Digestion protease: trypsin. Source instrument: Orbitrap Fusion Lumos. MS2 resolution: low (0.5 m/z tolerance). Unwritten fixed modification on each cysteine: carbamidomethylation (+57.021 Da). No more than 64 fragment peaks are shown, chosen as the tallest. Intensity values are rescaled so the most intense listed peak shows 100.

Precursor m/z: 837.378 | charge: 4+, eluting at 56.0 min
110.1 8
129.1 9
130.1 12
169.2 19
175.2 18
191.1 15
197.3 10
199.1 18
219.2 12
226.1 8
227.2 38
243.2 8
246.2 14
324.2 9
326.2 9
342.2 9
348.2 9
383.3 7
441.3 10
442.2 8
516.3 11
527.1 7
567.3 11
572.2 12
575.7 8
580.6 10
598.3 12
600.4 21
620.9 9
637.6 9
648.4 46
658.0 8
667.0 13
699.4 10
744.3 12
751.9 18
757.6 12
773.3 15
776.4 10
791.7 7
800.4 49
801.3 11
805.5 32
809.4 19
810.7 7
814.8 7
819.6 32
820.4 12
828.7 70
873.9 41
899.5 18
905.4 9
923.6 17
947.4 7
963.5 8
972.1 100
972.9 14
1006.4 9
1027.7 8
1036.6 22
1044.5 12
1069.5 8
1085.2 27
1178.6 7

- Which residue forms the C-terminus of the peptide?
  Arginine (R)

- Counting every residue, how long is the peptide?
  29 residues.

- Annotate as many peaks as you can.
  y1 +R = 175.2 | y2 +A = 246.2 | y3 +H = 383.3 | y5 +SQ = 598.3 | y6 +T = 699.4 | y7 +T = 800.4 | y8 +V = 899.5 | y9 +H = 1036.6 | y10 2+ +Y = 600.4 | y11 2+ +D = 658.0 | y14 2+ +DTS = 809.4 | y15 2+ +E = 873.9 | y16 2+ +V = 923.6 | y17 2+ +P = 972.1 | y17 3+ = 648.4 | y19 2+ +PE = 1085.2 | y20 3+ +T = 757.6 | y22 3+ +TA = 814.8 | b2 +M(ox)A = 219.2 | b3 +E = 348.2 | b7 = 905.4 | b8 +T = 1006.4 | b10 +AT = 1178.6 | y18-H2O 2+ = 1027.7 | a2 = 191.1 | Imm-H = 110.1 | y7 M+1 = 801.3

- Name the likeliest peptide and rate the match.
  M(ox)AEENKWTATPEPVEDTSDYHVTTSQHAR
Match probability: 99%
Not ruled out: none

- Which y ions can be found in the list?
  y1, y2, y3, y5, y6, y7, y8, y9, y10, y11, y14, y15, y16, y17, y19, y20 and y22.

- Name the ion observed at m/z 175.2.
  At m/z 175.2 the ion is y1, which denotes the last residue (R), charge 1+.

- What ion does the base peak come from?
  Peak m/z 972.1 -> y17 2+: the last 17 residues (PVEDTSDYHVTTSQHAR), charge 2+.

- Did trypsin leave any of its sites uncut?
  1 missed, following K6.